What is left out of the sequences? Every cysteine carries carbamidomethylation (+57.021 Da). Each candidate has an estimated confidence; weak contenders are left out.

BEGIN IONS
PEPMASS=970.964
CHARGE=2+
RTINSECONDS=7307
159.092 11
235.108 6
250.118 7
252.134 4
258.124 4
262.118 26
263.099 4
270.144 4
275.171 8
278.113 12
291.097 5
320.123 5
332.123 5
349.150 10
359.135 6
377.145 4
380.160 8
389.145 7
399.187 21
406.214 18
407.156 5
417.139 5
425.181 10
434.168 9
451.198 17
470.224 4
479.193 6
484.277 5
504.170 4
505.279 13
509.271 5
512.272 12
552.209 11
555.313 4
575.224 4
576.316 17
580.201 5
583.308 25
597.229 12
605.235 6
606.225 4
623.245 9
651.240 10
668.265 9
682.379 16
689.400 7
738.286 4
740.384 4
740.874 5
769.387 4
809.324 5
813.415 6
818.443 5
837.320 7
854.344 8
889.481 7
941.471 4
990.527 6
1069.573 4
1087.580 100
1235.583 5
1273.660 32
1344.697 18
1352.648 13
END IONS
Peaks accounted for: [(275.17, "y3"), (406.21, "y4"), (505.28, "y5"), (576.32, "y6"), (689.40, "y7"), (818.44, "y8"), (889.48, "y9"), (990.53, "y10"), (1087.58, "y11"), (1273.66, "y12"), (1344.70, "y13"), (320.12, "b3"), (434.17, "b4"), (597.23, "b5"), (668.27, "b6"), (854.34, "b7"), (1069.57, "y11-H2O"), (417.14, "b4-NH3"), (580.20, "b5-NH3"), (651.24, "b6-NH3"), (837.32, "b7-NH3"), (235.11, "internal-YA"), (250.12, "internal-NY-CO"), (252.13, "internal-PTA-H2O"), (258.12, "internal-AW"), (262.12, "internal-FN"), (270.14, "internal-PTA"), (278.11, "internal-NY"), (349.15, "internal-NYA"), (377.15, "internal-DFN"), (399.19, "internal-PTAE"), (425.18, "internal-FNY"), (512.27, "internal-PTAEI"), (583.31, "internal-PTAEIA"), (159.09, "Imm-W")]
Proposed peptide: GDFNYAWPTAEIAVMGAK - very high, 99%
Intensity explained: 71%
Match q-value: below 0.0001
Source protein: Propionyl-CoA carboxylase beta chain (pccB, Q5LUG0)
Position in protein: 416-433
Stretches of unproven order: G1-F3, G16-K18

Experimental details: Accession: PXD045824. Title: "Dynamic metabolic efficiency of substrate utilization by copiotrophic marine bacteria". The study covers Alteromonas macleodii and Ruegeria pomeroyi DSS-3. Recorded for this sample: strain: DSS-3; material: cells; medium: acetate. Cleavage enzyme: trypsin. Data were collected on Orbitrap Fusion.